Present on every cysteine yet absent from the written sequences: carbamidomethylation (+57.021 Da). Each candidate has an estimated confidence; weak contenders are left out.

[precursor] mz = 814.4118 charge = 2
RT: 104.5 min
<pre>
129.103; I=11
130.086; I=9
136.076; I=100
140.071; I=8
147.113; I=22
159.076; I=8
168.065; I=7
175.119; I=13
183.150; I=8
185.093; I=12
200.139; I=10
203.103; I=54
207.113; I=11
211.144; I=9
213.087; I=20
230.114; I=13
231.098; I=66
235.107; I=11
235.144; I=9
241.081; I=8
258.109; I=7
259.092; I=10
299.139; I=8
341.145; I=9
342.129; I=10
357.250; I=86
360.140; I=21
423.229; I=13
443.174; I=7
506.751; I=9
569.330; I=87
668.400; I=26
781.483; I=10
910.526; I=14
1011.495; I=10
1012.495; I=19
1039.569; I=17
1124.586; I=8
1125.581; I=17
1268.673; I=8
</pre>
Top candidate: TEETQEEIVPDPLK - very high
Mods: none; Formula: C70H114N16O28; Taxon: Caenorhabditis elegans; Neutral mass: 1626.809 Da; Residues the ladder does not order: T1-E2, T4-Q5, P10-D11, P12-L13
Assignments: 147.113 = y1 +K, 357.250 = y3 +PL, 569.330 = y5 +PD, 668.400 = y6 +V, 781.483 = y7 +I, 910.526 = y8 +E, 1039.569 = y9 +E, 1268.673 = y11 +TQ, 231.098 = b2 +TE, 360.140 = b3 +E, 129.103 = y1-H2O, 130.086 = y1-NH3, 213.087 = b2-H2O, 342.129 = b3-H2O, 443.174 = b4-H2O, 203.103 = a2, 183.150 = internal-PL-CO, 211.144 = internal-PL, 230.114 = internal-TQ, 241.081 = internal-EE-H2O, 258.109 = internal-QE, 259.092 = internal-EE

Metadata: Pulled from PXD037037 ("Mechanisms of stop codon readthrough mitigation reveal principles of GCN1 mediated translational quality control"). Species in the dataset: Caenorhabditis elegans and Homo sapiens. Digestion enzyme: trypsin. These are HCD spectra acquired on Q Exactive HF.